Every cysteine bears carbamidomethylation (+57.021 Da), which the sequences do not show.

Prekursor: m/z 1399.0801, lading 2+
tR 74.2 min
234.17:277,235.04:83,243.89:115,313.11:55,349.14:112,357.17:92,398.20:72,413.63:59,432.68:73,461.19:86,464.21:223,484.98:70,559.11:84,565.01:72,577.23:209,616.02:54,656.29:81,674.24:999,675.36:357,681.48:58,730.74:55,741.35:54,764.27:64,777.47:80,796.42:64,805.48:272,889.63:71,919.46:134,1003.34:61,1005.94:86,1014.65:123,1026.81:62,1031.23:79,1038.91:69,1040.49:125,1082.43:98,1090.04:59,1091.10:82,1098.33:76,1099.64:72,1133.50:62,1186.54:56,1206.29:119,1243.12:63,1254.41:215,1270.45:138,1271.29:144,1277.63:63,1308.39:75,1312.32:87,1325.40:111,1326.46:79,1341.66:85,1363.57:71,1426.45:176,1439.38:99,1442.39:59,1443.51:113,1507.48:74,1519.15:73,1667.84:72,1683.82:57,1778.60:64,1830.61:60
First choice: GVSM[+15.9949]SDGTTDFQETAGDYNMPIDDSK - almost certain
Modifications: oxidation on M4
Molecular formula: C114H173N29O49S2
Cleavages seen: 14 of 25
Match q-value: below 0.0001
Protein match: ABC transporter, substrate-binding protein, family 5 (HMPREF0389_00804, D6GQ29)
Residues: 343-368
Taxon: Filifactor alocis
Precursor neutral mass: 2796.146 Da
Residues whose order the peaks leave open: G1-S3, M4-D10, Q12-E13, G16-D17, S25-K26
Annotated peaks: y2 at 234.17 | y3 at 349.14 | y4 at 464.21 | y5 at 577.23 | y6 at 674.24 | y7 at 805.48 | y8 at 919.46 | y9 at 1082.43 | y11 at 1254.41 | y12 at 1325.40 | y13 at 1426.45 | y15 at 1683.82 | y16 at 1830.61 | y23^2 at 1277.63 | b3 at 243.89 | y5-H2O at 559.11 | y6-H2O at 656.29 | y12-NH3 at 1308.39 | a6 at 565.01 | y6 isotope at 675.36 | y12 isotope at 1326.46

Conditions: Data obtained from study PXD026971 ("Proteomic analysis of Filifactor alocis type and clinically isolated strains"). Species sampled: Filifactor alocis. Experimental condition: material: cells; medium: fastidious anaerobe agar; time: 3 days; extract: tryptic digest (PreOmics iST). The sample was digested using trypsin. The mass spectrometer used was Orbitrap Fusion, with HCD as the fragmentation method. Fragments were measured at unit resolution, so match them within 0.5 m/z.